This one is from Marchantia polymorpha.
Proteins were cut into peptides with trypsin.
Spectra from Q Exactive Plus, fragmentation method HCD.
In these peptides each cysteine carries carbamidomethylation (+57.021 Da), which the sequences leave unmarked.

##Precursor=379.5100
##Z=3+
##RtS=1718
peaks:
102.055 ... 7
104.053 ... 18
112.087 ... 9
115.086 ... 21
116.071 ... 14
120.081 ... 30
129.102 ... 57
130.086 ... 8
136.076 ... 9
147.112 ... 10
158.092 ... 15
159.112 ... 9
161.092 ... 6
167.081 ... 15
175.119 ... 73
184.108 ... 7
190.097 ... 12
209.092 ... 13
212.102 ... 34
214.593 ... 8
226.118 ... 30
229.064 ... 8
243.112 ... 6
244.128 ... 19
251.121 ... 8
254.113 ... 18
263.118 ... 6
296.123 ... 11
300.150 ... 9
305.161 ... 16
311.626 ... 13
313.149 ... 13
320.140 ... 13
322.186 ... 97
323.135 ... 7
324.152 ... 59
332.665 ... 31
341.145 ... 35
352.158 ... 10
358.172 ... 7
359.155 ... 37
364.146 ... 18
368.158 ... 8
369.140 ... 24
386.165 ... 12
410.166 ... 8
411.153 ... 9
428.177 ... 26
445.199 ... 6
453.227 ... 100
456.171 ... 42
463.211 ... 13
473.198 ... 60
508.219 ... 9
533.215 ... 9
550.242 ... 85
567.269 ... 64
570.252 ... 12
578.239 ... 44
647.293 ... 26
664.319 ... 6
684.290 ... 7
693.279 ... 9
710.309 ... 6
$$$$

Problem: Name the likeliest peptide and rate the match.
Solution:
  DKDNPNMFR [98%]

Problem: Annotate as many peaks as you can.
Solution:
175.119,y1
322.186,y2
453.227,y3
567.269,y4
664.319,y5
332.665,y5²⁺
244.128,b2
359.155,b3
473.198,b4
570.252,b5
684.290,b6
158.092,y1-NH3
305.161,y2-NH3
550.242,y4-NH3
647.293,y5-NH3
324.152,y5-NH3²⁺
226.118,b2-H2O
341.145,b3-H2O
456.171,b4-NH3
184.108,int(NP-CO)
212.102,int(NP)
358.172,int(KDN)
104.053,imm. M
112.087,imm. R-NH3
120.081,imm. F

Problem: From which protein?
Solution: Cullin-1 (AXG93_2167s1120, A0A176W563), residues 823 to 831.

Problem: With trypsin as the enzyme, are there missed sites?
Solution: Cleavage did not occur after K2; the total is 1.

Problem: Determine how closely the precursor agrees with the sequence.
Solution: Theoretical m/z 379.5100; mass error +0.1 ppm.

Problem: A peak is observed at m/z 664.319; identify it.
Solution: Assignment for m/z 664.319: y5, i.e. the last 5 residues (PNMFR), charge 1+.